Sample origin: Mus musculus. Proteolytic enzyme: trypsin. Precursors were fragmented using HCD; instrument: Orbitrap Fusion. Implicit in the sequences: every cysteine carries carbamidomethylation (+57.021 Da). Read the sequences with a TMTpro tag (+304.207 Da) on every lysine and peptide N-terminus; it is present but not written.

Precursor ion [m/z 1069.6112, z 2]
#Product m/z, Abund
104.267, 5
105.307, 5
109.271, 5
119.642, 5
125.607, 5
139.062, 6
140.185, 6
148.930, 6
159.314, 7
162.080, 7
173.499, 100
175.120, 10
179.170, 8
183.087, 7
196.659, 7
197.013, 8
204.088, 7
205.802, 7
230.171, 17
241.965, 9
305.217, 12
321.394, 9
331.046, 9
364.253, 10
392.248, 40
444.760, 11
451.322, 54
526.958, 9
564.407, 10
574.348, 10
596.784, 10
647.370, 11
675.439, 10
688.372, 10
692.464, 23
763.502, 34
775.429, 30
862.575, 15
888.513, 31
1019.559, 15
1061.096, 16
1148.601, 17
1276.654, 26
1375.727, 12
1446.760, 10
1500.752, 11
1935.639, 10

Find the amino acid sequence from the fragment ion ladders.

The 2+ precursor ion, m/z 1069.6112, has neutral mass 2137.208 Da.

y fragments, read from the C-terminus, starting with one water and one proton (19.018):
y1 451.322: +432.304 = K(+304.21)
y2 564.407: +113.085 = L/I
y3 692.464: +128.057 = Q
y4 763.502: +71.038 = A
y5 862.575: +99.073 = V
Last y -> MH+ (whole peptide): 1275.64 = a gap, not read here

b ladder, read from the N-terminal end, beginning with a proton (1.007):
b1 392.248: +391.241 = S with the terminal +304.21
b(n) 647.370: +255.122 = a gap, not read here
b(n) 775.429: +128.059 = Q
b(n) 888.513: +113.084 = L/I
b(n) 1019.559: +131.046 = M
b(n) 1148.601: +129.042 = E
b(n) 1276.654: +128.053 = Q
b(n) 1375.727: +99.073 = V
b(n) 1446.760: +71.033 = A
From the final b ion to the full peptide (MH+, water subtracted): 673.44 = a gap, not read here

Partial sequence: S{255.122}QLMEQVAQLK. L = Leu or Ile.

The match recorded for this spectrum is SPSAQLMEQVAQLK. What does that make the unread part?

255.122 Da is PSA, whose residues add up to 255.122.
Its calculated mass is 2137.206 Da, and the precursor gives 2137.208.

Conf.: confident, 99%
Ion assignments:
451.322 y1+
564.407 y2+
692.464 y3+
763.502 y4+
862.575 y5+
392.248 b1+
647.370 b4+
775.429 b5+
888.513 b6+
1019.559 b7+
1148.601 b8+
1276.654 b9+
1375.727 b10+
1446.760 b11+
675.439 y3-NH3+
364.253 a1+
1061.096 precursor-NH3++
305.217 whole tag